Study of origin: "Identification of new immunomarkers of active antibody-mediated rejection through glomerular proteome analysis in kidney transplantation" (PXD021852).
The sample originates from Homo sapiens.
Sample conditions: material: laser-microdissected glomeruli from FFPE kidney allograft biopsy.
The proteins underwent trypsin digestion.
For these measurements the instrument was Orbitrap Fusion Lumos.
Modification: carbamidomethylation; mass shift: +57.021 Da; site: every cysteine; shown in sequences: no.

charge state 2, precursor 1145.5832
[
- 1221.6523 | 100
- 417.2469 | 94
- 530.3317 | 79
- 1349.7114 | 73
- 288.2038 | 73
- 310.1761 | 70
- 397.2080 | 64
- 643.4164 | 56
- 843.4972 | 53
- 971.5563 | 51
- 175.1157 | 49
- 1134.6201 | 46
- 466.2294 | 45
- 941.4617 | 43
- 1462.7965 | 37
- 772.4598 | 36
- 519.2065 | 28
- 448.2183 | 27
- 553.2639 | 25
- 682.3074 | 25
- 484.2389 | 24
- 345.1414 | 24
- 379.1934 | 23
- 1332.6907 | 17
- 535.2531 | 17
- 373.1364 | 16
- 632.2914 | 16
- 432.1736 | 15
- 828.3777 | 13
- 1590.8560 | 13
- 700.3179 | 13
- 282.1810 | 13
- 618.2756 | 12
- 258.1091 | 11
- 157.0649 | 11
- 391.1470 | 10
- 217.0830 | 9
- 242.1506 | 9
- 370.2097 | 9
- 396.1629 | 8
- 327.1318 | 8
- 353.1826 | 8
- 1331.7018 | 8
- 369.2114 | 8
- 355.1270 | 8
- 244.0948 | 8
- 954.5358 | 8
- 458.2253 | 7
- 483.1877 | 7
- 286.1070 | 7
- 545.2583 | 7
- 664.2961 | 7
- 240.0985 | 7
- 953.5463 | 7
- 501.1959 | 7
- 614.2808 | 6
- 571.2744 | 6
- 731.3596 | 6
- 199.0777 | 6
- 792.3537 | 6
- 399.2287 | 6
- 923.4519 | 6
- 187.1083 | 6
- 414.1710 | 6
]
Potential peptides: {"(-17.03)-QVVSSSEQLQSYQAEIIELR": "high, 99%"}
Formula: C99H160N26O36 | Mass error: +1.3 ppm | Neutral mass: 2289.152 Da | Order not shown by the fragments: Q1-V3, L19-R20
Annotated peaks:
[
- 1221.6523 | 100 (y10)
- 417.2469 | 94 (y3)
- 530.3317 | 79 (y4)
- 1349.7114 | 73 (y11)
- 288.2038 | 73 (y2)
- 310.1761 | 70 (b3)
- 397.2080 | 64 (b4)
- 643.4164 | 56 (y5)
- 843.4972 | 53 (y7)
- 971.5563 | 51 (y8)
- 175.1157 | 49 (?)
- 1134.6201 | 46 (y9)
- 466.2294 | 45 (b5-H2O)
- 941.4617 | 43 (b9)
- 1462.7965 | 37 (y12)
- 772.4598 | 36 (y6)
- 519.2065 | 28 (?)
- 448.2183 | 27 (?)
- 553.2639 | 25 (b6-H2O)
- 682.3074 | 25 (b7-H2O)
- 484.2389 | 24 (b5)
- 345.1414 | 24 (internal SEQ)
- 379.1934 | 23 (?)
- 1332.6907 | 17 (y11-NH3)
- 535.2531 | 17 (?)
- 373.1364 | 16 (?)
- 632.2914 | 16 (?)
- 432.1736 | 15 (internal SSEQ)
- 828.3777 | 13 (b8)
- 1590.8560 | 13 (y13)
- 700.3179 | 13 (b7)
- 282.1810 | 13 (a3)
- 618.2756 | 12 (?)
- 258.1091 | 11 (internal EQ)
- 157.0649 | 11 (?)
- 391.1470 | 10 (internal SSSE)
- 217.0830 | 9 (internal SE)
- 242.1506 | 9 (internal QL)
- 370.2097 | 9 (internal QLQ)
- 396.1629 | 8 (?)
- 327.1318 | 8 (internal SEQ-H2O)
- 353.1826 | 8 (?)
- 1331.7018 | 8 (y11-H2O)
- 369.2114 | 8 (?)
- 355.1270 | 8 (?)
- 244.0948 | 8 (?)
- 954.5358 | 8 (y8-NH3)
- 458.2253 | 7 (internal SEQL)
- 483.1877 | 7 (?)
- 286.1070 | 7 (?)
- 545.2583 | 7 (?)
- 664.2961 | 7 (?)
- 240.0985 | 7 (internal EQ-H2O)
- 953.5463 | 7 (y8-H2O)
- 501.1959 | 7 (?)
- 614.2808 | 6 (?)
- 571.2744 | 6 (b6)
- 731.3596 | 6 (?)
- 199.0777 | 6 (?)
- 792.3537 | 6 (?)
- 399.2287 | 6 (?)
- 923.4519 | 6 (b9-H2O)
- 187.1083 | 6 (internal VS)
- 414.1710 | 6 (?)
]